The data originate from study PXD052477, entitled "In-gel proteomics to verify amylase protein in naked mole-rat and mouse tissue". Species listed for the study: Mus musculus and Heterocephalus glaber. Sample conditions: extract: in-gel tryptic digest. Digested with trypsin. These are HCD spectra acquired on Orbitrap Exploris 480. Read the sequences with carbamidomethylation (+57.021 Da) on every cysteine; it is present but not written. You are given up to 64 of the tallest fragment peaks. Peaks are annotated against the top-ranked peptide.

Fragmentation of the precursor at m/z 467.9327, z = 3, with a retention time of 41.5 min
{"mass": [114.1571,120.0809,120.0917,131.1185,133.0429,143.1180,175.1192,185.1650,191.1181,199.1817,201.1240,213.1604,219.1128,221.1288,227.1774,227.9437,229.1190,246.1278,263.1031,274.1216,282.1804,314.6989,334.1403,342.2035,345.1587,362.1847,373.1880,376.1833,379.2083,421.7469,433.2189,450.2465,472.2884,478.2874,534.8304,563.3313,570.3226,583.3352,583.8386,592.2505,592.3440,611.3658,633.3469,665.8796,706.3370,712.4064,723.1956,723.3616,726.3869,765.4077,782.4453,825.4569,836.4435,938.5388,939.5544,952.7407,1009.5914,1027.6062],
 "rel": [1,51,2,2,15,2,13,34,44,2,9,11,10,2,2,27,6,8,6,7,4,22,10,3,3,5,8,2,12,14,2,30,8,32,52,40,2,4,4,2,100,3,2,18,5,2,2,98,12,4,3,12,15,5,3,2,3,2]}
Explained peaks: 175.1192 = y1, 472.2884 = y4, 314.6989 = y5^2+, 421.7469 = y7^2+, 478.2874 = y8^2+, 534.8304 = y9^2+, 592.3440 = y10^2+, 665.8796 = y11^2+, 219.1128 = b2, 334.1403 = b3, 611.3658 = y5-NH3, 726.3869 = y6-NH3, 825.4569 = y7-NH3, 938.5388 = y8-NH3, 583.3352 = y10-H2O^2+, 191.1181 = a2, 185.1650 = internal LV-CO, 199.1817 = internal LL-CO, 201.1240 = internal VT, 213.1604 = internal LV, 227.1774 = internal LL, 229.1190 = internal DL, 263.1031 = internal FD, 342.2035 = internal DLL, 120.0809 = imm F, 583.8386 = y10-H2O^2+ isotope
Possible sequences:
1. AFDLLVDRPVTR, probability 99%
Molecular formula: C63H104N18O18; Monoisotopic mass: 1400.7776 Da; Precursor error: -0.9 ppm; Share of listed intensity explained: 61%; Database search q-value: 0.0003; Observed mass: 1400.776 Da